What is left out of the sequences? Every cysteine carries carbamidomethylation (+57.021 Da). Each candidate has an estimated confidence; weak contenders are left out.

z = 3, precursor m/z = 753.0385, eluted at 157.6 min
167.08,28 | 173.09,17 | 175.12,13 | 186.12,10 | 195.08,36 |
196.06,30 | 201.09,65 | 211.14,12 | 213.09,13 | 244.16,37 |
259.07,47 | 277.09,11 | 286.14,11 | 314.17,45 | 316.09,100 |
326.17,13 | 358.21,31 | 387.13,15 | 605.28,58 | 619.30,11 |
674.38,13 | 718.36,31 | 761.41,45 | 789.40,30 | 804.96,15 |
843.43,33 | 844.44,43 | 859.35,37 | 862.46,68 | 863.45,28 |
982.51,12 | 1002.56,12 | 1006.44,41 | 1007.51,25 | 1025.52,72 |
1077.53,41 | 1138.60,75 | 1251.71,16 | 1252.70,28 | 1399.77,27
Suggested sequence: EM[Oxidation]GAEDPLFILYTSGSTGKPK, 99%
Modified residues: oxidation on M2
Calculated mass: 2256.0984 Da
Matched intensity: 64%
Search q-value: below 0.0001
Protein: Acetyl-coenzyme A synthetase 1 (acsA1, Q9I558)
Location: 252-272
Protein's organism: Pseudomonas aeruginosa
Order taken from the database: E1-M2, G3-D6, P7-L8, G15-K19, P20-K21
Annotation: internal AE-CO at 173.09 | internal GK at 186.12 | internal AE at 201.09 | internal PL at 211.14 | b2-CH4SO at 213.09 | y2 at 244.16 | b2-H2O at 259.07 | b2 at 277.09 | b3-H2O at 316.09 | internal DPL at 326.17 | internal PLF at 358.21 | b4-H2O at 387.13 | y7 at 674.38 | y8 at 761.41 | y15²⁺ at 804.96 | y9-H2O at 844.44 | b8 at 859.35 | y9 at 862.46 | y19-NH3²⁺ at 982.51 | b9 at 1006.44 | y10-H2O at 1007.51 | y10 at 1025.52 | y11 at 1138.60 | y12 at 1251.71

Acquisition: The biological source of the sample is Pseudomonas aeruginosa PAO1. Recorded for this sample: material: cells; medium: M9 minimal medium; time: 16 h (mid-log phase). The protein sample was treated with trypsin for digestion. Source instrument: Q Exactive.